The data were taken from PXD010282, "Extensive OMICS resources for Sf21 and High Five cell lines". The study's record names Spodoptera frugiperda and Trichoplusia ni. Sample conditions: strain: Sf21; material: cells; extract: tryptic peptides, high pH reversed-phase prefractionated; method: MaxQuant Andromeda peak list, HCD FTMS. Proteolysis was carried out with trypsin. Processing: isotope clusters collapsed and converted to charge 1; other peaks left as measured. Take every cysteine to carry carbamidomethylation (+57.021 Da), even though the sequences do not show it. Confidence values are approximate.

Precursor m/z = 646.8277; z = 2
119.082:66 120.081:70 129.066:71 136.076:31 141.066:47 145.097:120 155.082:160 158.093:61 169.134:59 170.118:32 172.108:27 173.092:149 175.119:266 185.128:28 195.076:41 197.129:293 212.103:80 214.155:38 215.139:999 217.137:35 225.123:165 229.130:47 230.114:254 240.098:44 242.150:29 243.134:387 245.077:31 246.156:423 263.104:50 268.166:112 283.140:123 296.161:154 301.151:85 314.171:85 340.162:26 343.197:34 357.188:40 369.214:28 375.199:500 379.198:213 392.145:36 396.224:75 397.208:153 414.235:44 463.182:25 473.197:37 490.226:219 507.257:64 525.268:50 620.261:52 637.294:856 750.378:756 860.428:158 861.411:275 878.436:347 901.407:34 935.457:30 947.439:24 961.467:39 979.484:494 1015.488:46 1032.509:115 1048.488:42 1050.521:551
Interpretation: ELATQIFDEAR
Certainty: 0.99
Modifications: none
Molecular formula: C56H89N15O20
Intensity explained: 86%
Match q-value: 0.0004
Observed mass: 1291.641 Da
Annotated peaks: imm(F) 120.081; internal AT-CO 145.097; internal AT-H2O 155.082; y1-NH3 158.093; internal AT 173.092; y1 175.119; internal LA 185.128; internal TQ-H2O 212.103; internal QI-CO 214.155; a2 215.139; b2-H2O 225.123; y2-NH3 229.130; internal TQ 230.114; internal QI 242.150; b2 243.134; internal DE 245.077; y2 246.156; internal FD 263.104; internal ATQ-H2O 283.140; b3-H2O 296.161; internal ATQ 301.151; b3 314.171; internal TQI 343.197; y3-H2O 357.188; y3 375.199; internal FDE 392.145; b4-H2O 397.208; internal LATQ 414.235; internal FDEA 463.182; y4-NH3 473.197; y4 490.226; b5-H2O 525.268; y5-NH3 620.261; y5 637.294; y6 750.378; y7-H2O 860.428; y7-NH3 861.411; y7 878.436; y8-H2O 961.467; y8 979.484; y9-H2O 1032.509; y9 1050.521